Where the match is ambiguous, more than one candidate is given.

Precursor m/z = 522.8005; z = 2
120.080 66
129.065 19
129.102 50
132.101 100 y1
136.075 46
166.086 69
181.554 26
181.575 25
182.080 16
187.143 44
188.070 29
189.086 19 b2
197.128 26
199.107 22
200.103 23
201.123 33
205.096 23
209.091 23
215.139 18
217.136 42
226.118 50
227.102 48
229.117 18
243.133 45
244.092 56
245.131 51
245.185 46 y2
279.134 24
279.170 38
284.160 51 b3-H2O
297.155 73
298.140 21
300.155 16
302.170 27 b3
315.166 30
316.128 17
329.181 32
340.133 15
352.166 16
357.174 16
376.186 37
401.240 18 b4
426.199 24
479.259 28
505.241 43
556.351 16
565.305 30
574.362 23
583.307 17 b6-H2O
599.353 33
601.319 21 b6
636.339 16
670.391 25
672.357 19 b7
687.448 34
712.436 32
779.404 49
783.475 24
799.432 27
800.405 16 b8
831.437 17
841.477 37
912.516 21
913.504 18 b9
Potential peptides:
- STIVEAAQLL (confidence 0.99)
Molecular formula: C46H81N11O16; Calculated monoisotopic mass: 1043.5863 Da; Explained intensity: 17%; Cleavages seen: 7 of 9; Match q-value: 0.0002; Protein: RNA-binding protein 10 (RBM10, P98175); Location: 351-360; Organism: Homo sapiens; Observed mass: 1043.586 Da; Stretches of unproven order: S1-T2, E5-A6

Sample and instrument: The sample comes from Homo sapiens. The digestion used chymotrypsin. Fragment spectra were generated by HCD and measured on Orbitrap Eclipse.